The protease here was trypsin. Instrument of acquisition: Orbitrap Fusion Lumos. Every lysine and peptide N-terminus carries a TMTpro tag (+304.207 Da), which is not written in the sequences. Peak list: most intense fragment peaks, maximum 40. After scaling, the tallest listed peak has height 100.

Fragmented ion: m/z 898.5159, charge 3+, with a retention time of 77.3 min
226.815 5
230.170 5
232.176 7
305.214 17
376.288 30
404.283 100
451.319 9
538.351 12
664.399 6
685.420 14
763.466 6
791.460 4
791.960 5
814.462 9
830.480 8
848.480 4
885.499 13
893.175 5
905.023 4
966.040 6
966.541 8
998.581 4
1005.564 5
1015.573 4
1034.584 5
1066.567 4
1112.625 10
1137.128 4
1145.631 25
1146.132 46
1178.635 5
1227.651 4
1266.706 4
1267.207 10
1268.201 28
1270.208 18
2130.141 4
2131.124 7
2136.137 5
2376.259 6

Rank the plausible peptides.
VPYVGVDKDNLAEFSK
Certainty: very high

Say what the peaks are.
b1 at 404.283 | y15^2 isotope at 1146.132 | a1 at 376.288 | y15^2 at 1145.631 | intact tag at 305.214 | y3 at 685.420 | y5 at 885.499 | y2 at 538.351 | y7 at 1112.625 | y4 at 814.462 | y1 at 451.319 | y12^2 isotope at 966.541 | y9^2 at 830.480 | b4 at 763.466 | b3 at 664.399 | y12^2 at 966.040 | b9^2 isotope at 791.960 | b7 at 1034.584 | b9^2 at 791.460 | b10^2 at 848.480 | y6 at 998.581 | b11^2 at 905.023 | y13^2 at 1015.573 | y8 at 1227.651 | y15-NH3^2 at 1137.128

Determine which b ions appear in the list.
b1, b3, b4, b7, b9, b10 and b11.

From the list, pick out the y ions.
y1, y2, y3, y4, y5, y6, y7, y8, y9, y12, y13 and y15.

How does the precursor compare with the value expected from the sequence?
The calculated m/z is 898.5159, so the error is 0.0 ppm.

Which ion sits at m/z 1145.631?
The peak at m/z 1145.631 belongs to y15^2, i.e. the last 15 residues (PYVGVDKDNLAEFSK), charge 2+.